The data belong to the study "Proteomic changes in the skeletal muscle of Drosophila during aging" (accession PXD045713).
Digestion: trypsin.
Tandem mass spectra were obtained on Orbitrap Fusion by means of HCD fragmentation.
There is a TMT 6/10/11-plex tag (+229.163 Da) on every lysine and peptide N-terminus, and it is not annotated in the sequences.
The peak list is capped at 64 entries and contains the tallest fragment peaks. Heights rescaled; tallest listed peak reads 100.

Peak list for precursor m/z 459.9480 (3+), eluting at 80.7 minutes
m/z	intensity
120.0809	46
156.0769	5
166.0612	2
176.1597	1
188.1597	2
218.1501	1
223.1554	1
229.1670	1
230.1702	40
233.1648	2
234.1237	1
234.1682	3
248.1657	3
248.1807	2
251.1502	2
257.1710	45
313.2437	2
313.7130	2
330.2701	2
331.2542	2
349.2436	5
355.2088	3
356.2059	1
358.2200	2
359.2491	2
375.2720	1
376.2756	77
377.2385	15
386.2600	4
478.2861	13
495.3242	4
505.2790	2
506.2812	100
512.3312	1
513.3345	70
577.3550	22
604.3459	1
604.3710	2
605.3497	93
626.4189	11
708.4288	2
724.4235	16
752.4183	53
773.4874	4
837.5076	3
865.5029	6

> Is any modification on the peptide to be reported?
No, none to report.

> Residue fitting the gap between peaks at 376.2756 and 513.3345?
A difference of 137.0589 is observed; it matches histidine (H), residue mass 137.0589.

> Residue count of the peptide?
Its length is 7 residues.

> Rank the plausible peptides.
FEVFIHK (prob. 0.99)

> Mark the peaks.
120.0809 is immonium F; 223.1554 is IH-CO internal; 230.1702 is whole tag; 251.1502 is IH internal; 257.1710 is y2²⁺; 313.7130 is y3²⁺; 349.2436 is a1; 359.2491 is y1-NH3; 376.2756 is y1; 377.2385 is b1; 478.2861 is a2; 495.3242 is y2-H2O; 506.2812 is b2; 513.3345 is y2; 577.3550 is a3; 605.3497 is b3; 626.4189 is y3; 724.4235 is a4; 752.4183 is b4; 773.4874 is y4; 837.5076 is a5; 865.5029 is b5

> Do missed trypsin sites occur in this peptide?
No site was missed.